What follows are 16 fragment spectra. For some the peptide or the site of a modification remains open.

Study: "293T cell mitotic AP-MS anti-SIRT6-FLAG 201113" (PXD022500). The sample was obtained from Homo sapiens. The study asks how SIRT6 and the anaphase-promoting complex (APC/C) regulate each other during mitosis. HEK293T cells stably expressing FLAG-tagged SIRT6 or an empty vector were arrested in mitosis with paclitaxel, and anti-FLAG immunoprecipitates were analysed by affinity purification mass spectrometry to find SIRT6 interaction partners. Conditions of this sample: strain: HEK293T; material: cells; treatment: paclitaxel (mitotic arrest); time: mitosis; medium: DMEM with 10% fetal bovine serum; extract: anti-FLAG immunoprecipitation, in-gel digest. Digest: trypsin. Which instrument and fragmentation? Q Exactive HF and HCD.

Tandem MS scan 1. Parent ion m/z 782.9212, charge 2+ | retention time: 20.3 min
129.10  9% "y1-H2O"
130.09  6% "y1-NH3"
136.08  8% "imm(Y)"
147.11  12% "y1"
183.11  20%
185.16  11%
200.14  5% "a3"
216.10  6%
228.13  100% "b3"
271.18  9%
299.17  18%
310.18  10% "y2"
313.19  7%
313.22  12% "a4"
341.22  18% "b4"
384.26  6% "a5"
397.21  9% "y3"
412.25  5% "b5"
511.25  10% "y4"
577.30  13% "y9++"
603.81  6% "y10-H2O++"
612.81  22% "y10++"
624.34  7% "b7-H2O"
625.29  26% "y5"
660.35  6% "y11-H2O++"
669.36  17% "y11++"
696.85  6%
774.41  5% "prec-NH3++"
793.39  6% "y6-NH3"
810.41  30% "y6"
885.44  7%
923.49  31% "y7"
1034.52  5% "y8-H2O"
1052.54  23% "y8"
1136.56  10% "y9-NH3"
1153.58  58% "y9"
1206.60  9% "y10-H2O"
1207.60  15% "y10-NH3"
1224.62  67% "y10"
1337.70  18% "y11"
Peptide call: GAVIATELK[+57.0215]NNSYK
Match probability: 90%
Mass error: +1.4 ppm
Share of listed intensity explained: 88%

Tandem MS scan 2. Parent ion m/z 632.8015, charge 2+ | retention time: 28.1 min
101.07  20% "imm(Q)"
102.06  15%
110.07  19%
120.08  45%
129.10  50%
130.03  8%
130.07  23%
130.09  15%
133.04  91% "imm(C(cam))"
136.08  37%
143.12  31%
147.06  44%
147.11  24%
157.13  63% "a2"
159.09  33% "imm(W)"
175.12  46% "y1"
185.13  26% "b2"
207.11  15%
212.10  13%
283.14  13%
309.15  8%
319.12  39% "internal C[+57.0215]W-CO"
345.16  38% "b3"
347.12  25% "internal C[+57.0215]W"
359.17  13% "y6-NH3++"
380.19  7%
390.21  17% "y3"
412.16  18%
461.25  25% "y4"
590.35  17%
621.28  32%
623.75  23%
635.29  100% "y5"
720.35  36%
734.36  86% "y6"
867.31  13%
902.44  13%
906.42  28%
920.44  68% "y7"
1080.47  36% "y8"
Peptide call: ALC[+57.0215]WVC[+71.0371]AQSR
Match probability: 90%
Mass error: +2.5 ppm
Share of listed intensity explained: 57%

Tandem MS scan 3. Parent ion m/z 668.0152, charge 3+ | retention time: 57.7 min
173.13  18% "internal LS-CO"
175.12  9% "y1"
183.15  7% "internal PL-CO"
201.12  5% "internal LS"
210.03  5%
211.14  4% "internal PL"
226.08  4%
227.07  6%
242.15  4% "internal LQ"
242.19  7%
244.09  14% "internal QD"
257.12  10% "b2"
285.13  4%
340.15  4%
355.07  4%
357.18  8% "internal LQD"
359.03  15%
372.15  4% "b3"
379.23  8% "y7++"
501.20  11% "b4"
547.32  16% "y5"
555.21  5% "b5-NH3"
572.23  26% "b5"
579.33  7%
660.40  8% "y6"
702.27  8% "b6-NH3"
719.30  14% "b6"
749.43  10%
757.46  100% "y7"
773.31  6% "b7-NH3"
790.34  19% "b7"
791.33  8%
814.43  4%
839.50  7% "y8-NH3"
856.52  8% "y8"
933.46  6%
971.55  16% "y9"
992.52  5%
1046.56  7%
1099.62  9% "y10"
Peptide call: [+57.0215]-AQDEAFALQDVPLSSVVR
Match probability: 70%
Other candidates: another sequence or form, probability 30%

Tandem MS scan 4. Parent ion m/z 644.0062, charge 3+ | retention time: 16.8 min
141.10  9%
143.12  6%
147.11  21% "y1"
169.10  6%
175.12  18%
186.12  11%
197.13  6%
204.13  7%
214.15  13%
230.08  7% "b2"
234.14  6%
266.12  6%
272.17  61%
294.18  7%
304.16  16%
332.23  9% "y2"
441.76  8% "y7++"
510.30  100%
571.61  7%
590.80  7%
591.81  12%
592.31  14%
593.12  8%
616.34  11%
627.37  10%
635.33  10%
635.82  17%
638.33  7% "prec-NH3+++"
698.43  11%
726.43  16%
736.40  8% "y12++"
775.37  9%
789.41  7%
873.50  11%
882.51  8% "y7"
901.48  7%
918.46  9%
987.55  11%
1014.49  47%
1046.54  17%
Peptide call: NDTKEDVFVHQTAIK[+57.0215]K
Match probability: 25%
Other candidates: NDTKEDVFVHQTAIKK[+57.0215], probability 10%; another sequence or form, probability 65%
The site of the modification is ambiguous.

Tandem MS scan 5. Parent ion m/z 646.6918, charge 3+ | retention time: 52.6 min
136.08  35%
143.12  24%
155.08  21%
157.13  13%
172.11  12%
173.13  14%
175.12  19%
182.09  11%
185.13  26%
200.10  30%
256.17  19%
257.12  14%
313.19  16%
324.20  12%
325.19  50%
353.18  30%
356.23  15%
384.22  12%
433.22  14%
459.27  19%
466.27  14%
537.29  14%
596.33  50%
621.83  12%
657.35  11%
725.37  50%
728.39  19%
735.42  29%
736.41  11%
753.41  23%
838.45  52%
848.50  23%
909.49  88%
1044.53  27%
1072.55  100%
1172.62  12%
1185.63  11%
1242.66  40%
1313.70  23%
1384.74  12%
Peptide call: unassigned

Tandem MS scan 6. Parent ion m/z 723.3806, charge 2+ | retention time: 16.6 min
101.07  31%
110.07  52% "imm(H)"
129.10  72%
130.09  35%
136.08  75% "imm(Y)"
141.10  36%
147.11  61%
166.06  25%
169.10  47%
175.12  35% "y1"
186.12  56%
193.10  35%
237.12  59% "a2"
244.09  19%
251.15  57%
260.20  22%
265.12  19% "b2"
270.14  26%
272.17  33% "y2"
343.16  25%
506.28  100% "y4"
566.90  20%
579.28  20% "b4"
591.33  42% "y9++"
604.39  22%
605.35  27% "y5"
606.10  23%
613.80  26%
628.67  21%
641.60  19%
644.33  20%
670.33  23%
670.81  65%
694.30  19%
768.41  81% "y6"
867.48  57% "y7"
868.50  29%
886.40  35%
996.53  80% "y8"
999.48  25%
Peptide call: YTK[+57.0215]EVYVPHPR
Match probability: 75%
Other candidates: another sequence or form, probability 25%

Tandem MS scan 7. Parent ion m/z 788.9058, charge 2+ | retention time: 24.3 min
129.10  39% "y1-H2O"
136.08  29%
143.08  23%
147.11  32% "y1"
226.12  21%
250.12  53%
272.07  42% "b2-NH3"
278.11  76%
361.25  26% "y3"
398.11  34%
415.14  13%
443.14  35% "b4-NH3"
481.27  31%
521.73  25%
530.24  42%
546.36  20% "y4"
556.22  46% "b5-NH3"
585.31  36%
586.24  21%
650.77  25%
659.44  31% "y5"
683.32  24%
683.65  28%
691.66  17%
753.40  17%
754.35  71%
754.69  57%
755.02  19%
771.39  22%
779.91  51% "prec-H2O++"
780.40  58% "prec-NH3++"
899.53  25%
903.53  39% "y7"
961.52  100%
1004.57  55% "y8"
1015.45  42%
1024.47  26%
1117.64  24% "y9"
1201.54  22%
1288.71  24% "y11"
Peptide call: QC[+57.0215]GNLTEDLK[+57.0215]TIK
Match probability: 90%
Mass error: +2.8 ppm
Share of listed intensity explained: 37%

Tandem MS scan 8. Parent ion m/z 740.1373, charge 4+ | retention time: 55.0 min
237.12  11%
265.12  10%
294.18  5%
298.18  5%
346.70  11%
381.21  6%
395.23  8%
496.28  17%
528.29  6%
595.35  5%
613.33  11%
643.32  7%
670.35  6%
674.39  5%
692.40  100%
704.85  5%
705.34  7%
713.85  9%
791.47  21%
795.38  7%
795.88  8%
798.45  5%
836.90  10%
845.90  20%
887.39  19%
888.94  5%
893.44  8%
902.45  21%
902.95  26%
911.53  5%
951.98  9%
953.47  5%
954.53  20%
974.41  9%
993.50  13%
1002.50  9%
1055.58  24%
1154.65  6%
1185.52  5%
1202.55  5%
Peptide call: no peptide assigned

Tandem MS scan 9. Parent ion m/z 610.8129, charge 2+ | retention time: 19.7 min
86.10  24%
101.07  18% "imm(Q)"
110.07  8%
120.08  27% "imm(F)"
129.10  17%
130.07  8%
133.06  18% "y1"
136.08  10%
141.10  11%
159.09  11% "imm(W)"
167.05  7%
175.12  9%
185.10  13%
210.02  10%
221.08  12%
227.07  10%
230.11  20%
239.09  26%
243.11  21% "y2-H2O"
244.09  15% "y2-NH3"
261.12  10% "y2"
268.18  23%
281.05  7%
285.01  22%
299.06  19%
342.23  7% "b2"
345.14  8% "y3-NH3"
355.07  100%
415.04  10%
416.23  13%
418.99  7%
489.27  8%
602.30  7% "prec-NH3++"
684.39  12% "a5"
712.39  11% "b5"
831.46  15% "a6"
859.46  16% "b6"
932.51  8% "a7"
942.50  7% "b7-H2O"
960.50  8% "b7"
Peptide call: [+57.0215]-KRPSWFTQN
Match probability: 15%
Other candidates: K[+57.0215]RPSWFTQN, probability 15%; another sequence or form, probability 70%
The site of the modification is ambiguous.

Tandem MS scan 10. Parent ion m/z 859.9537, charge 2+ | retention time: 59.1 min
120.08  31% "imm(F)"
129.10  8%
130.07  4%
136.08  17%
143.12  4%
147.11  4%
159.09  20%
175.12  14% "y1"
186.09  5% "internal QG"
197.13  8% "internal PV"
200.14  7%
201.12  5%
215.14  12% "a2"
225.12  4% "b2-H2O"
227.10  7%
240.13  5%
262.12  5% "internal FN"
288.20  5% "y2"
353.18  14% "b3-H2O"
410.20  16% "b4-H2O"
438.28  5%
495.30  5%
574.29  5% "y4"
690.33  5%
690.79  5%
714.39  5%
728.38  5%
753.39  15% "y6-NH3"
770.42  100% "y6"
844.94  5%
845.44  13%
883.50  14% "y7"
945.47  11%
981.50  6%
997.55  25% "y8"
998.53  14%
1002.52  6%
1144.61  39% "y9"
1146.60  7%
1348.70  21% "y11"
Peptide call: EIQGFFNIPVD[+57.0215]NLR
Match probability: 40%
Other candidates: another sequence or form, probability 60%

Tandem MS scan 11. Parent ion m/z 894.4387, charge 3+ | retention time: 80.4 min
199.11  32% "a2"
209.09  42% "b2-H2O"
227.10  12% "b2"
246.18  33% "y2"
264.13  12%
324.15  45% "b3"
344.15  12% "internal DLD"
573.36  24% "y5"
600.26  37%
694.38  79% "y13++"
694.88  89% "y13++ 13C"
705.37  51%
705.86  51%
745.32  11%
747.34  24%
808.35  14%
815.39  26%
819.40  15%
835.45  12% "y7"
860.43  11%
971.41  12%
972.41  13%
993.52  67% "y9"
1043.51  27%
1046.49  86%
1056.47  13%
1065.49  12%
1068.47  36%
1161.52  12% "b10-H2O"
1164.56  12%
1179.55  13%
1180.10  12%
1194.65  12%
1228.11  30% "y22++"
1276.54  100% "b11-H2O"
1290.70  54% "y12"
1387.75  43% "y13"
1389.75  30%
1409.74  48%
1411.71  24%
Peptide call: EPPPEFEFIADPPSISAFDLDVVK with a sodium ion in place of a proton (+21.982 Da) (unlocalised)
Match probability: 40%
Other candidates: another sequence or form, probability 60%

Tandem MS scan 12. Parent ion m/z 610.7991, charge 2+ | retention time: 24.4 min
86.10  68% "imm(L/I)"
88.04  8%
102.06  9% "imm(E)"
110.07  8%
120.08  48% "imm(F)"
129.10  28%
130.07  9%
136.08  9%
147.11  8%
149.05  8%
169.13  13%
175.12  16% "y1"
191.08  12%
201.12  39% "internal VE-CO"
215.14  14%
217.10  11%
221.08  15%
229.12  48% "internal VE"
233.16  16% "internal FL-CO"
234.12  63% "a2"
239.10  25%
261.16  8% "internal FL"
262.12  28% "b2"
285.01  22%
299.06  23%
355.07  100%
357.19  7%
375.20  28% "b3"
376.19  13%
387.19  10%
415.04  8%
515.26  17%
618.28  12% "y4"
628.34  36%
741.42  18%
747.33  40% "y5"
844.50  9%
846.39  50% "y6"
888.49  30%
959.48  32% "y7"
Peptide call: NFLVEE[+57.0215]EQR
Match probability: 40%
Other candidates: NFLVEEE[+57.0215]QR, probability 30%; another sequence or form, probability 30%
The site of the modification is ambiguous.

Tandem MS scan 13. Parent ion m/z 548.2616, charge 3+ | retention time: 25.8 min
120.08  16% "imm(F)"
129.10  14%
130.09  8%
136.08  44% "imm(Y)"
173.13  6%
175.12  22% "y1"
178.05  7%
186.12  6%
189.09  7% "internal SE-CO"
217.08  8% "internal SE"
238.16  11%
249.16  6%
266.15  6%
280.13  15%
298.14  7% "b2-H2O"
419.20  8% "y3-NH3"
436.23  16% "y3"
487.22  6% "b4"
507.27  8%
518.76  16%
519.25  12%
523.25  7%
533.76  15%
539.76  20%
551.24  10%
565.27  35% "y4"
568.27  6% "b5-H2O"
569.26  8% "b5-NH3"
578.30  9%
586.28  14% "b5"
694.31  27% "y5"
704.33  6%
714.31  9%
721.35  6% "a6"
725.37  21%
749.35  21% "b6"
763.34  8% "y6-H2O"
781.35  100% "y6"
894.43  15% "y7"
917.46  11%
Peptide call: EK[+58.0055]NGVYISEENFR
Match probability: 70%
Other candidates: another sequence or form, probability 30%

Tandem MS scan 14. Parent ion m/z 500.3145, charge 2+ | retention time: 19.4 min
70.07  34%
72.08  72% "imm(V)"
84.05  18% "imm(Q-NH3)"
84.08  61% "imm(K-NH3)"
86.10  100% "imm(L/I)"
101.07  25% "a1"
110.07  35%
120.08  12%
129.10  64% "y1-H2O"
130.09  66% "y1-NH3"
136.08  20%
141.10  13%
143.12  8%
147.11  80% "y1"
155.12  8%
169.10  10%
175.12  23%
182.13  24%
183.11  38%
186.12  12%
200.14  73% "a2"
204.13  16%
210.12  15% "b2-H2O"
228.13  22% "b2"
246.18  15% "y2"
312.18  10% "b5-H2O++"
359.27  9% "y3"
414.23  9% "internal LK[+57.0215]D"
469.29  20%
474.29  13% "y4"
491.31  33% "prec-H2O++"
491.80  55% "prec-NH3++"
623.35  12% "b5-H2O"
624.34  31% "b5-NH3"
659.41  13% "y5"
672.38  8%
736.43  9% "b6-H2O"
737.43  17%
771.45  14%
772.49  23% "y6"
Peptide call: QVLK[+57.0215]DLVK
Match probability: 75%
Other candidates: another sequence or form, probability 25%

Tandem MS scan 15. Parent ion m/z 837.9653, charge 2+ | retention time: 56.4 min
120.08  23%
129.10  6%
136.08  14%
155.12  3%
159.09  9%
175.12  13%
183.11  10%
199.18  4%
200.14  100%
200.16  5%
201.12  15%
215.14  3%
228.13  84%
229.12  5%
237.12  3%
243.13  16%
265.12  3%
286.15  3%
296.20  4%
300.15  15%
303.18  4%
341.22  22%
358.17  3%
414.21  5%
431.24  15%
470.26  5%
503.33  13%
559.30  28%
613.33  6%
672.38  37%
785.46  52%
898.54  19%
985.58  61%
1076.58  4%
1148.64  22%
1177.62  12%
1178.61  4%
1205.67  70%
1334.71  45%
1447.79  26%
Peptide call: unassigned

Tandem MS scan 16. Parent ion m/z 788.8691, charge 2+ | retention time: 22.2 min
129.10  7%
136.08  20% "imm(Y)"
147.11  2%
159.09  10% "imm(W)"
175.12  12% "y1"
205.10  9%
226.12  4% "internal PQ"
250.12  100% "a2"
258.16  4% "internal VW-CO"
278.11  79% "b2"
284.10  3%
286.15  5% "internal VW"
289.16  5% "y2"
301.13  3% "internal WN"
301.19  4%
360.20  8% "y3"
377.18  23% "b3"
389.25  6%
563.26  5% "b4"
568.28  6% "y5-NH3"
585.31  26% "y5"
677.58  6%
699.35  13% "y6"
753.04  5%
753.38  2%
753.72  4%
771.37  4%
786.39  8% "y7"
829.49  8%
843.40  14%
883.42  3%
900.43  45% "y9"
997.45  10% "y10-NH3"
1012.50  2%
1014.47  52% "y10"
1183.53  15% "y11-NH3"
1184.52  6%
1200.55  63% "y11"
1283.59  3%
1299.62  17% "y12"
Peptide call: [+57.0215]-GYVWNGGSNPQANR
Match probability: 70%
Other candidates: another sequence or form, probability 30%